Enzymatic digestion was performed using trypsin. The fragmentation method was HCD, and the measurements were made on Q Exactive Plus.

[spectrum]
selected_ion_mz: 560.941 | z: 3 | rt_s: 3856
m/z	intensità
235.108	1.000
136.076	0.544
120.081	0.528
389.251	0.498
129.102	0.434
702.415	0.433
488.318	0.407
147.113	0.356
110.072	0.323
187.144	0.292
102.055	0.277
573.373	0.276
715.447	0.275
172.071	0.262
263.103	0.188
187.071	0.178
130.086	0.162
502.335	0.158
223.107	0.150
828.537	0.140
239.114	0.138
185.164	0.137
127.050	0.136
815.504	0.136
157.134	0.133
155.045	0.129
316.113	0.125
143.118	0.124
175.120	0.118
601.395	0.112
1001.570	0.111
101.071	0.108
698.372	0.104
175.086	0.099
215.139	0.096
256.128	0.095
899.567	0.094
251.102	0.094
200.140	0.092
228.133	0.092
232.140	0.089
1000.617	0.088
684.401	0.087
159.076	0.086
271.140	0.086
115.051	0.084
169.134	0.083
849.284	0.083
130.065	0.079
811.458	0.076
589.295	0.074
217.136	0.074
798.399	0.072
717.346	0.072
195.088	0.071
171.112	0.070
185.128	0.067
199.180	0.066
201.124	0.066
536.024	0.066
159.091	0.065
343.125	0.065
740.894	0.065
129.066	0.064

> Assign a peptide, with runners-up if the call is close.
GNESYEDAIEALK(+114.04)K - secure, 99%

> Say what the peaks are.
m/z 102.06: Imm-E
m/z 129.10: y1-H2O
m/z 130.09: y1-NH3
m/z 136.08: Imm-Y
m/z 147.11: y1
m/z 155.05: b2-NH3
m/z 172.07: b2
m/z 316.11: EDA internal
m/z 389.25: y2
m/z 502.34: y3
m/z 573.37: y4
m/z 684.40: y5-H2O
m/z 702.42: y5
m/z 815.50: y6
m/z 849.28: b8-NH3
m/z 1001.57: y8

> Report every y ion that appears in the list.
y1, y2, y3, y4, y5, y6 and y8.

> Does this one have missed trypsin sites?
Zero.